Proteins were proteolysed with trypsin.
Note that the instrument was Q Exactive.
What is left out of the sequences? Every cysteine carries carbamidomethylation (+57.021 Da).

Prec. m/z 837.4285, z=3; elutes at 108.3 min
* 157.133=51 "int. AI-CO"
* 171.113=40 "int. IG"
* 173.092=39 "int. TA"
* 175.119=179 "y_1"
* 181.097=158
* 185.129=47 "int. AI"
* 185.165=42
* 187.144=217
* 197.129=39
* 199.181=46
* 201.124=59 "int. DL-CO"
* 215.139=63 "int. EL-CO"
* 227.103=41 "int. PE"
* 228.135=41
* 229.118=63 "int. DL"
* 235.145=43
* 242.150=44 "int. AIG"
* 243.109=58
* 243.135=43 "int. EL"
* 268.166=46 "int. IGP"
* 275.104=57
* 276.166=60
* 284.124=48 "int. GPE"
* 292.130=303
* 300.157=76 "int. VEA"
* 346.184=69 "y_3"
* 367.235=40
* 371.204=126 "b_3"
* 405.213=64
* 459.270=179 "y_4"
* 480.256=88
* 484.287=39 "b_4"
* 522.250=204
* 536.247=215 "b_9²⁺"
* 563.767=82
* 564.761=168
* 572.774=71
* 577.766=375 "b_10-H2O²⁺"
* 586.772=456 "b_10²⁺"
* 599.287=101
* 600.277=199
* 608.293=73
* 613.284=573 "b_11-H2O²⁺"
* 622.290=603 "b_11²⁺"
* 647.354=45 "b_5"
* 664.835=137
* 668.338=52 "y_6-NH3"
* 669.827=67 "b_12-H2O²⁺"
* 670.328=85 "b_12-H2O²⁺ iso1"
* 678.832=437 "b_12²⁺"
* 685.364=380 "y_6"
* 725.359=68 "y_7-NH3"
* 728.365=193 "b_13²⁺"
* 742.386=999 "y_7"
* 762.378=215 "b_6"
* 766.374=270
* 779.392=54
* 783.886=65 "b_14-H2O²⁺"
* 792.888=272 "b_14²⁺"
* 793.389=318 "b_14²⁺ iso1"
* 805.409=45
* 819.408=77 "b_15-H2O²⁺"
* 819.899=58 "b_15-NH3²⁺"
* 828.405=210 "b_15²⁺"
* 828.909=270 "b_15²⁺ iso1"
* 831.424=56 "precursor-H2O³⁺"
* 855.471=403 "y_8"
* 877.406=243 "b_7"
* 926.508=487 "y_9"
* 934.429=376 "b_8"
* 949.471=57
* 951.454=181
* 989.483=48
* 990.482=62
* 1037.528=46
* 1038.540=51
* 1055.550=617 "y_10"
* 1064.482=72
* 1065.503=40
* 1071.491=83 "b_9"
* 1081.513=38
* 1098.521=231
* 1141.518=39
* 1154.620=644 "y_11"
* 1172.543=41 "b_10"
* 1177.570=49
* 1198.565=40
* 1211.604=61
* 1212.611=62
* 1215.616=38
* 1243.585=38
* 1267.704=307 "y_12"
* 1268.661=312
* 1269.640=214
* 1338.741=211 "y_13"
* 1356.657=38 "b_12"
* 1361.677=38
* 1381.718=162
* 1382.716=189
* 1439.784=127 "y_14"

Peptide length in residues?
It contains 23 residues.

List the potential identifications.
1. RVDLYDDGHTAIVEAIGPELGNR, 99%

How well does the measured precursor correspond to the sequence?
m/z calculated: 837.4260. Resulting error: +3.0 ppm.

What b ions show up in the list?
b3, b4, b5, b6, b7, b8, b9, b10, b11, b12, b13, b14 and b15.

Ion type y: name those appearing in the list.
y1, y3, y4, y6, y7, y8, y9, y10, y11, y12, y13 and y14.